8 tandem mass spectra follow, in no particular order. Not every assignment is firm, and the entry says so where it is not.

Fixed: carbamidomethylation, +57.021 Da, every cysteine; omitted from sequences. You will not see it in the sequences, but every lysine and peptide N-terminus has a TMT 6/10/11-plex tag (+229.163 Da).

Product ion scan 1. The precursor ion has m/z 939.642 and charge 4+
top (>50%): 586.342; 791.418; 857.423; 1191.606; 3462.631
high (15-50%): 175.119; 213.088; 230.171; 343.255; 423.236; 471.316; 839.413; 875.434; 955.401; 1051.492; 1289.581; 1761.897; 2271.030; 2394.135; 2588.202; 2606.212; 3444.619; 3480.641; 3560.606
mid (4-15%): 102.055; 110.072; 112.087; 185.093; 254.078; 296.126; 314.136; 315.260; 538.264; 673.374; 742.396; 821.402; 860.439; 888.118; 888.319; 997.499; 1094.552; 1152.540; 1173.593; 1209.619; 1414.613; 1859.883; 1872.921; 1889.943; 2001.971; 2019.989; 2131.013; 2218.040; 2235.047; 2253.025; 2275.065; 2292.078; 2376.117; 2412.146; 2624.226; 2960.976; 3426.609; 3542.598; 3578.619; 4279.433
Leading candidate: LQDSS[Phospho]DPDTGSEEEGSSRLS[Phospho]PPHS[Phospho]PRDFTR (tentative); alternatively LQDSSDPDTGSEEEGSS[Phospho]RLS[Phospho]PPHS[Phospho]PRDFTR (speculative); alternatively LQDSSDPDTGS[Phospho]EEEGSSRLS[Phospho]PPHS[Phospho]PRDFTR (speculative); alternatively LQDSSDPDTGSEEEGS[Phospho]SRLS[Phospho]PPHS[Phospho]PRDFTR (speculative)
Fragment assignments for the first candidate: immonium E (102.055), immonium H (110.072), immonium R-17 (112.087), y1 (175.119), intact tag (230.171), int PDT-18 (296.126), int PDT (314.136), a1 (315.260), b1 (343.255), y3 (423.236), b2 (471.316), y4 (538.264), b3 (586.342), b4 (673.374), b5-98 (742.396), y6 (791.418), b6-98 (857.423), y7-98 (860.439), b6 (955.401), y8-98 (997.499), y9-98 (1094.552), y10-98 (1191.606), y10 (1289.581)

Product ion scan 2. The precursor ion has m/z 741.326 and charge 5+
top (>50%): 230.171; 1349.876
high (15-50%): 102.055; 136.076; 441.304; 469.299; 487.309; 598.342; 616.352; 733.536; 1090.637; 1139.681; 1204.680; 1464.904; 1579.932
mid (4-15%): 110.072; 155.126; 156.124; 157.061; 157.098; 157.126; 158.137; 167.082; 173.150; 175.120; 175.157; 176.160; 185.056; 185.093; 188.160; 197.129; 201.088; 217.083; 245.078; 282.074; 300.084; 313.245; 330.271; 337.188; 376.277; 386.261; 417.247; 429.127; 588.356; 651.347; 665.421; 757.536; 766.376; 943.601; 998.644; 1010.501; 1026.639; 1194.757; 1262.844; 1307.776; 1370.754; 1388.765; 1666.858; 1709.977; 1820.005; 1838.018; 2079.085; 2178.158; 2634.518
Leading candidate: GLKEGM[Oxidation]NPSYDEYADS[Phospho]DEDQHDAYLER isolated at M+1 (tentative); alternatively GLKEGM[Oxidation]NPSYDEY[Phospho]ADSDEDQHDAYLER isolated at M+1 (speculative)
Fragment assignments for the first candidate: immonium E (102.055), immonium H (110.072), immonium Y (136.076), y1 (175.120), intact tag (230.171), y3 (417.247), y5 (651.347), b3 (757.536), y6 (766.376), b5 (943.601), b6-64 (1026.639), b6 (1090.637), b7 (1204.680), b9-18 (1370.754), b9 (1388.765), b11 (1666.858)

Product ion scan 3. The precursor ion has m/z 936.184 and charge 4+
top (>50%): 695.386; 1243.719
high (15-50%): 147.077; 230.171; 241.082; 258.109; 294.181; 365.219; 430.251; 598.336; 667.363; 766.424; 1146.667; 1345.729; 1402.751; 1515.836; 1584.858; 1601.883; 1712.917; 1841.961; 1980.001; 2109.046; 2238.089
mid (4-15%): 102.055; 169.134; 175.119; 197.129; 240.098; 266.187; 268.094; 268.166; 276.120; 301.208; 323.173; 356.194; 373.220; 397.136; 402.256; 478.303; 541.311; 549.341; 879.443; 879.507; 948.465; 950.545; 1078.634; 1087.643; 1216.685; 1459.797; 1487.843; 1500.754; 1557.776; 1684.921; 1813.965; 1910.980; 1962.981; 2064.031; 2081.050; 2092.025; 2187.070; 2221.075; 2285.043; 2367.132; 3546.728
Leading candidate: AEPAS[Phospho]PDS[Phospho]PKGS[Phospho]SETETEPPVALAPGPAPTR (speculative); alternatively AEPAS[Phospho]PDS[Phospho]PKGSS[Phospho]ETETEPPVALAPGPAPTR (speculative); alternatively AEPAS[Phospho]PDS[Phospho]PKGSSETET[Phospho]EPPVALAPGPAPTR (speculative); alternatively AEPAS[Phospho]PDS[Phospho]PKGSSET[Phospho]ETEPPVALAPGPAPTR (speculative)
Fragment assignments for the first candidate: immonium E (102.055), y1 (175.119), intact tag (230.171), int PVA (268.166), int PPV (294.181), b1 (301.208), int APGP (323.173), y3-17 (356.194), int PPVA (365.219), y3 (373.220), a2 (402.256), b2 (430.251), int PPVAL (478.303), y5 (541.311), int PPVALA (549.341), b4 (598.336), b5-98 (667.363), y7 (695.386), y8 (766.424), b7-98 (879.443), y9 (879.507), y10 (950.545), y12 (1146.667), y13 (1243.719), b10-98 (1500.754), b11-98 (1557.776)

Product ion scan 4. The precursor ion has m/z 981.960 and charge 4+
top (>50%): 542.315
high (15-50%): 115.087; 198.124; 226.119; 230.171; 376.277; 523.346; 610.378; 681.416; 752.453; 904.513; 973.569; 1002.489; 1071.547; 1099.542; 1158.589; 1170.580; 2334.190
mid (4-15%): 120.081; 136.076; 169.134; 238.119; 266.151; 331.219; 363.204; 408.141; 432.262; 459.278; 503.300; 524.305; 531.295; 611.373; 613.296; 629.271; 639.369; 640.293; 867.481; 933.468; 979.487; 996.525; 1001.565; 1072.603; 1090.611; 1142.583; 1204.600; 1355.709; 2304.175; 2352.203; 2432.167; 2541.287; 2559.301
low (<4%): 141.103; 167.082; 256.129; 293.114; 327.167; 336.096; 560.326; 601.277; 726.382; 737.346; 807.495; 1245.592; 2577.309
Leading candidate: TQT[Phospho]PPVS[Phospho]PAPQPTEERLPSS[Phospho]PVYEDAASFK (fair); alternatively TQT[Phospho]PPVS[Phospho]PAPQPTEERLPS[Phospho]SPVYEDAASFK (speculative); alternatively TQT[Phospho]PPVS[Phospho]PAPQPT[Phospho]EERLPSSPVYEDAASFK (speculative)
Fragment assignments for the first candidate: immonium F (120.081), immonium Y (136.076), int PQ-28 (198.124), int PQ (226.119), intact tag (230.171), int PAP (266.151), int YE (293.114), int QPT (327.167), b1 (331.219), int S[Phospho]PA (336.096), y1 (376.277), int YED (408.141), b2 (459.278), y2 (523.346), b3-98 (542.315), y3 (610.378), int PTEER (613.296), int PPVS[Phospho]PA (629.271), b4-98 (639.369), b3 (640.293), y4 (681.416), int PTEERL (726.382), b4 (737.346), y5 (752.453), y6 (867.481), b6 (933.468), y7-17 (979.487), y7 (996.525), b7-98 (1002.489), b8-98 (1099.542), b9-98 (1170.580), y10 (1355.709), y19-98 (2334.190), y19 (2432.167), y21-98 (2559.301)

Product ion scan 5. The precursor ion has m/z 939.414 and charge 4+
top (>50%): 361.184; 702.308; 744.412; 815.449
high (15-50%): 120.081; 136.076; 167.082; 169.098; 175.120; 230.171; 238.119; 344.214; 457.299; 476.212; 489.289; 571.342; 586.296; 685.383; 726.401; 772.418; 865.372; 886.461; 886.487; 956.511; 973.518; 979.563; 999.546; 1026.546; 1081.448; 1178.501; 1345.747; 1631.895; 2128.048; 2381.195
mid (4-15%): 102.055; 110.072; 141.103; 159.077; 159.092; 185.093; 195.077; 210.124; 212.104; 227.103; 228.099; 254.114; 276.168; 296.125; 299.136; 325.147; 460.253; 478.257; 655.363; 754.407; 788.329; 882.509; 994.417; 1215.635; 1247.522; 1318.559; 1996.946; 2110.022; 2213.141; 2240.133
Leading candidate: NLNNSNLFSPVNRDS[Phospho]ENLAS[Phospho]PSEYPEN[Deamidated]GER isolated at M+1 (good)
Fragment assignments: immonium E (102.055), immonium F (120.081), immonium Y (136.076), int SP-18 (167.082), y1 (175.120), int SP (185.093), int PE (227.103), intact tag (230.171), b1 (344.214), y3 (361.184), b2 (457.299), y4 (476.212), b3 (571.342), b4 (685.383), y6 (702.308), b5-18 (754.407), b5 (772.418), y7 (865.372), b6 (886.461), y8 (994.417), b7 (999.546), y9 (1081.448), y10 (1178.501), b9-18 (1215.635), y11-98 (1247.522), y12-98 (1318.559), b18-98 (2240.133)

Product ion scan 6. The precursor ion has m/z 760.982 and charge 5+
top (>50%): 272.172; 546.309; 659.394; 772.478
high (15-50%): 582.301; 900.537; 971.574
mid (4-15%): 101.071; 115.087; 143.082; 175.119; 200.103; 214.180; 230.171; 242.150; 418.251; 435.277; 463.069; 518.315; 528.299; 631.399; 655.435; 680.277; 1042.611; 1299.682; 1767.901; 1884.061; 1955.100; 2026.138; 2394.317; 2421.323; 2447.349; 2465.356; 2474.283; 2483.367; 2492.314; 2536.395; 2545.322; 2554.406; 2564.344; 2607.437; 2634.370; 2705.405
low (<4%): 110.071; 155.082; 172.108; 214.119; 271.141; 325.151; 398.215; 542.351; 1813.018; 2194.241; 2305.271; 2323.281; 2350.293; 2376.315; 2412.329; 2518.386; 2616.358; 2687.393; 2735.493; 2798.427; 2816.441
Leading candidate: STQLLQAAAAEASLNKSKS[Phospho]ATTT[Phospho]PSGS[Phospho]PR (speculative); alternatively STQLLQAAAAEAS[Phospho]LNKSKSATTT[Phospho]PSGS[Phospho]PR (speculative); alternatively STQLLQAAAAEASLNKS[Phospho]KSATTT[Phospho]PSGS[Phospho]PR (speculative); alternatively STQLLQAAAAEASLNKSKSAT[Phospho]TT[Phospho]PSGS[Phospho]PR (speculative)
Fragment assignments for the first candidate: immonium Q (101.071), int AA-28 (115.087), int AA (143.082), int QA-28 (172.108), y1 (175.119), int QA (200.103), int AAA (214.119), intact tag (230.171), int QL (242.150), int QAA (271.141), y2 (272.172), y4-98 (398.215), b2 (418.251), a3 (518.315), b3-18 (528.299), b3 (546.309), y6-98 (582.301), a4 (631.399), b4 (659.394), y6 (680.277), b5 (772.478), b6 (900.537), b7 (971.574), b8 (1042.611)

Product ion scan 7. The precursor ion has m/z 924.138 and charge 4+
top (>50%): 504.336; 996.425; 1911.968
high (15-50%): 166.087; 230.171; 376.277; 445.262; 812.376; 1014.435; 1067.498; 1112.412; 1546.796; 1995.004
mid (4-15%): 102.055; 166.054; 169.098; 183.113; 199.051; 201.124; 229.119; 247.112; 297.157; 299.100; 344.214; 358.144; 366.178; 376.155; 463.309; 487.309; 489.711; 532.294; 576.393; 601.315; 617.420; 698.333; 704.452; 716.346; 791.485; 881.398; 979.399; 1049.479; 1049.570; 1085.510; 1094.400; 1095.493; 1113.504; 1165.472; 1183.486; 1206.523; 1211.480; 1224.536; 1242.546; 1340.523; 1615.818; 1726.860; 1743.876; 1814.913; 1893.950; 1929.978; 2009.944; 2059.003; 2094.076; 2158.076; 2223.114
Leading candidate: NTSS[Phospho]DNS[Phospho]DVEVM[Oxidation]PAQS[Phospho]PREDEESSIQK (good)
Fragment assignments: immonium E (102.055), int PA (169.098), int SI-18 (183.113), int SI (201.124), int VE (229.119), intact tag (230.171), int VM[Oxidation] (247.112), int PAQ (297.157), b1 (344.214), int EVM[Oxidation]-18 (358.144), int EVM[Oxidation] (376.155), y1 (376.277), b2 (445.262), y2-17 (487.309), y2 (504.336), b3 (532.294), b4-98 (601.315), y3 (617.420), y4 (704.452), b5-98 (716.346), y5 (791.485), y7 (1049.570), b8-98 (1112.412), b9-98 (1211.480), b10-98 (1340.523), y11 (1546.796), y12-98 (1615.818), y13-98 (1743.876), y14-98 (1814.913), y15-98 (1911.968), y15 (2009.944), y16-98 (2059.003), y17-98 (2158.076)

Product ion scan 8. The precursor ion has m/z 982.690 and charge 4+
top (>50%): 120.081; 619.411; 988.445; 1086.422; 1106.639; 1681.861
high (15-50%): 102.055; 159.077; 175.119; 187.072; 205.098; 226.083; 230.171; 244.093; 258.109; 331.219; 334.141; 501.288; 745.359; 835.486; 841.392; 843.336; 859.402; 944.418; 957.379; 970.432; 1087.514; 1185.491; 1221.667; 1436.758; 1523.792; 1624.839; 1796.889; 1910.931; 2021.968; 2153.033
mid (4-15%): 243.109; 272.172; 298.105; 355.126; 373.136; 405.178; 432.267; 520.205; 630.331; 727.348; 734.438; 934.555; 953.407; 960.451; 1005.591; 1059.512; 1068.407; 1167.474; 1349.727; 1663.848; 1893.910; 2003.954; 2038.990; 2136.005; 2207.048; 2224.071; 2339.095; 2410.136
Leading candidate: TTS[Phospho]EDNEVFGEADANQNN[Deamidated]GTSSQDTAVTDSKR (good)
Fragment assignments: immonium E (102.055), immonium F (120.081), int GT (159.077), y1 (175.119), int GE (187.072), int FG (205.098), int NE-18 (226.083), intact tag (230.171), int NQ (243.109), int NE (244.093), int GEA (258.109), b1 (331.219), int FGE (334.141), int GEAD (373.136), int FGEA (405.178), b2 (432.267), b3-98 (501.288), y3 (619.411), b4-98 (630.331), y4 (734.438), b5-98 (745.359), y5 (835.486), b5 (843.336), b6-98 (859.402), y6 (934.555), b6 (957.379), b7-98 (988.445), y7 (1005.591), b7-18 (1068.407), b7 (1086.422), b8-98 (1087.514), y8 (1106.639), b8-18 (1167.474), b8 (1185.491), y9 (1221.667), y10 (1349.727), y11 (1436.758), y12 (1523.792), y13 (1624.839), y14-18 (1663.848), y14 (1681.861), y15 (1796.889), y16-17 (1893.910), y16 (1910.931), y17-17 (2021.968), y17 (2038.990), y18-17 (2136.005), y18 (2153.033), y19-17 (2207.048), y19 (2224.071), y20 (2339.095), y21 (2410.136)

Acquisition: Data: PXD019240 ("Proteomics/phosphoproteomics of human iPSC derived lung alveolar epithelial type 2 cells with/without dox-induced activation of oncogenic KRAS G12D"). The sample was prepared from Homo sapiens. The digesting enzyme was trypsin. Instrument for these spectra: Q Exactive HF-X. The software merged each recognised isotope cluster into one peak at charge 1.